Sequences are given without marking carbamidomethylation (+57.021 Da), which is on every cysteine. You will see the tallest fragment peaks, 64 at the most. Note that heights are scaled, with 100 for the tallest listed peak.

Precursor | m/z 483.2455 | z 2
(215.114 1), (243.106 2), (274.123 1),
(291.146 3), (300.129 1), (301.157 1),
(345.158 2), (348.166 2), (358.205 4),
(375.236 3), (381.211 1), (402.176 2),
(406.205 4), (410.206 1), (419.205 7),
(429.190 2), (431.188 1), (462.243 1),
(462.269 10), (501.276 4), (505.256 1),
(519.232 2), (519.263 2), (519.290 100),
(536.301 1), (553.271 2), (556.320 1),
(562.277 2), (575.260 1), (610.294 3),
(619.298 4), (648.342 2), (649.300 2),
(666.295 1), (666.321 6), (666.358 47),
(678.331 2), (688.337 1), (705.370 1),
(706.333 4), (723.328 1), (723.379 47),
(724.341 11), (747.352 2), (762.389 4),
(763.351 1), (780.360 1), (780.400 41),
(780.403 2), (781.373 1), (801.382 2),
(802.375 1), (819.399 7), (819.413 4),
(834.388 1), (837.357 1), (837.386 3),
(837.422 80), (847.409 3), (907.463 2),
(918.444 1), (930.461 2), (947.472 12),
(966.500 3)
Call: GAGGGFGSRSL (confident, 99%)
PTMs: none | Molecular formula: C40H64N14O14 | Theoretical neutral mass: 964.4726 Da | Matched intensity: 75% | Backbone bonds with an ion: 9 of 10 | Taxon: Homo sapiens
Annotation: 215.114 [a4]; 243.106 [b4]; 300.129 [b5]; 358.205 [y3-NH3]; 375.236 [y3]; 410.206 [y9-H2O^2]; 429.190 [b6-H2O]; 462.269 [y4]; 501.276 [y5-H2O]; 519.290 [y5]; 648.342 [y6-H2O]; 666.358 [y6]; 705.370 [y7-H2O]; 723.379 [y7]; 747.352 [b9]; 762.389 [y8-H2O]; 780.400 [y8]; 819.413 [y9-H2O]; 834.388 [b10]; 837.422 [y9]

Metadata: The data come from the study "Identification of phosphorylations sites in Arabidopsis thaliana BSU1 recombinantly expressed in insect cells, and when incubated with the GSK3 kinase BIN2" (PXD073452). Sample origin: Arabidopsis thaliana. Digested with chymotrypsin.